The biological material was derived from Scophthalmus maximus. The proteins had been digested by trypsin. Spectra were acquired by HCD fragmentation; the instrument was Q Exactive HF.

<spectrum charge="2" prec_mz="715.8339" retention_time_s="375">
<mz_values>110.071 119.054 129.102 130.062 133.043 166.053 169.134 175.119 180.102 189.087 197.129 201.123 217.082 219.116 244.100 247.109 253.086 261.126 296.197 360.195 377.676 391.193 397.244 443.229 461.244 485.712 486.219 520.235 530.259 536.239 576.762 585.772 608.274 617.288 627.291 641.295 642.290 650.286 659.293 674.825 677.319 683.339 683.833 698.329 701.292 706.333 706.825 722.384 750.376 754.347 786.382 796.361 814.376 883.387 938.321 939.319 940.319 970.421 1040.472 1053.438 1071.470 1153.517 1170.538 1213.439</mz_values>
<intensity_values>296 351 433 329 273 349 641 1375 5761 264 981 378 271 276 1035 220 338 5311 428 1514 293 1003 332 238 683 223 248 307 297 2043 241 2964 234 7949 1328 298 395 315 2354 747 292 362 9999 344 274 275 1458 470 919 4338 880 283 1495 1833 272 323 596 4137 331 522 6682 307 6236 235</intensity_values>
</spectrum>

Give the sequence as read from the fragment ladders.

Precursor (2+) at m/z 715.8339: neutral mass 1429.653 Da.

The y-ion series, read from the C-terminus, with a start of 19.018 (water plus a proton):
y1 175.119: +156.101 = R
y3 391.193: +216.074 = possibly D + T, or E + S
y4 520.235: +129.042 = E
y5 617.288: +97.053 = P
y6 754.347: +137.059 = H
y7 883.387: +129.040 = E
y8 970.421: +87.034 = S
y9 1071.470: +101.049 = T
y10 1170.538: +99.068 = V
MH+ - last y ion: 260.12 = possibly L/I + M(+15.99), or P + Y

For the b series, read from the N-terminus and start from a proton (1.007):
b2 261.126: +260.119 = possibly L/I + M(+15.99), or P + Y
b3 360.195: +99.069 = V
b4 461.244: +101.049 = T
b6 677.319: +216.075 = possibly D + T, or E + S
b7 814.376: +137.057 = H
b9 1040.472: +226.096 = possibly E + P
Last b -> MH+ - H2O (whole peptide): 372.18 = possibly W + W

Partial sequence: <gap 260.119>VTSEHPE<gap 216.074>R.

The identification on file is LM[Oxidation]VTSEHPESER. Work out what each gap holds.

Gap 260.119 -> LM[Oxidation] (260.119)
Gap 216.074 -> SE (216.075)
Total: 1429.651 Da calculated, 1429.653 Da from the precursor.

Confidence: 0.99
Peaks accounted for:
m/z 110.07: imm. H
m/z 175.12: y1
m/z 189.09: internal TS
m/z 197.13: b2-CH4SO
m/z 201.12: internal VT
m/z 217.08: internal SE
m/z 219.12: internal M[Oxidation]V-CO
m/z 247.11: internal M[Oxidation]V
m/z 261.13: b2
m/z 296.20: b3-CH4SO
m/z 360.20: b3
m/z 377.68: y6^2+
m/z 391.19: y3
m/z 397.24: b4-CH4SO
m/z 443.23: b4-H2O
m/z 461.24: b4
m/z 485.71: y8^2+
m/z 520.24: y4
m/z 530.26: b5-H2O
m/z 536.24: y9^2+
m/z 576.76: y10-H2O^2+
m/z 585.77: y10^2+
m/z 617.29: y5
m/z 627.29: y11-CH4SO^2+
m/z 650.29: y11-H2O^2+
m/z 659.29: y11^2+
m/z 677.32: b6
m/z 683.83: prec-CH4SO^2+
m/z 706.83: prec-H2O^2+
m/z 750.38: b7-CH4SO
m/z 754.35: y6
m/z 786.38: a7
m/z 796.36: b7-H2O
m/z 814.38: b7
m/z 883.39: y7
m/z 970.42: y8
m/z 1040.47: b9
m/z 1071.47: y9
m/z 1153.52: y10-NH3
m/z 1170.54: y10